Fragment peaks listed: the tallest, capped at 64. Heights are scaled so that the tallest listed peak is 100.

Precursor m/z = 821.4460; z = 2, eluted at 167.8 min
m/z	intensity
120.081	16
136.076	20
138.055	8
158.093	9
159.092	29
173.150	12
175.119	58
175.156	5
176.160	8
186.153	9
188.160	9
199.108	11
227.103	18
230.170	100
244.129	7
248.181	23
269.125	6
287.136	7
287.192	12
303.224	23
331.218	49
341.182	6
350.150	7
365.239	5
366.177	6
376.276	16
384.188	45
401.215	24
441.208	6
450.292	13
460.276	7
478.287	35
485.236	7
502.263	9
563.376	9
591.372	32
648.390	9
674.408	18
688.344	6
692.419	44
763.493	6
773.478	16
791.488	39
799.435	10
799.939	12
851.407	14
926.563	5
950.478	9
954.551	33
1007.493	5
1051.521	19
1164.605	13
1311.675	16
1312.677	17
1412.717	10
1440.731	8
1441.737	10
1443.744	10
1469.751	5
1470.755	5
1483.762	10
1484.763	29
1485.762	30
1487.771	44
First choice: (tmt)-TFLTVYWTPER [99%]
Chemical formula: C76[13C]4H117N16[15N]O20
Calculated mass: 1640.8765 Da
Matched intensity: 70%
Bond coverage: 9 of 10
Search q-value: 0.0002
From protein: Intercellular adhesion molecule 1 (ICAM1, P05362)
Peak annotations:
- F immonium, 120.081
- Y immonium, 136.076
- y1-NH3, 158.093
- W immonium, 159.092
- y1, 175.119
- int TP, 199.108
- int PE, 227.103
- intact tag, 230.170
- y2-NH3, 287.136
- a1, 303.224
- b1, 331.218
- int YW, 350.150
- y3-NH3, 384.188
- y3, 401.215
- a2, 450.292
- b2-H2O, 460.276
- b2, 478.287
- y4-NH3, 485.236
- y4, 502.263
- a3, 563.376
- b3, 591.372
- b4-H2O, 674.408
- y5, 688.344
- b4, 692.419
- a5, 763.493
- b5-H2O, 773.478
- b5, 791.488
- y6, 851.407
- y7, 950.478
- b6, 954.551
- y8, 1051.521
- y9, 1164.605
- y10, 1311.675
- y10 iso1, 1312.677

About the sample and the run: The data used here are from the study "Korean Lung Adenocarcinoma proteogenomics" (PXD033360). Species of origin: Homo sapiens. Conditions of this sample: material: lung tissue; clinical group: never-smoker lung adenocarcinoma without EGFR or ALK alteration; extract: tryptic peptides, high-pH reversed-phase fraction, global proteome; fraction: 1. Proteolytic enzyme: trypsin. Measured on Q Exactive (HCD).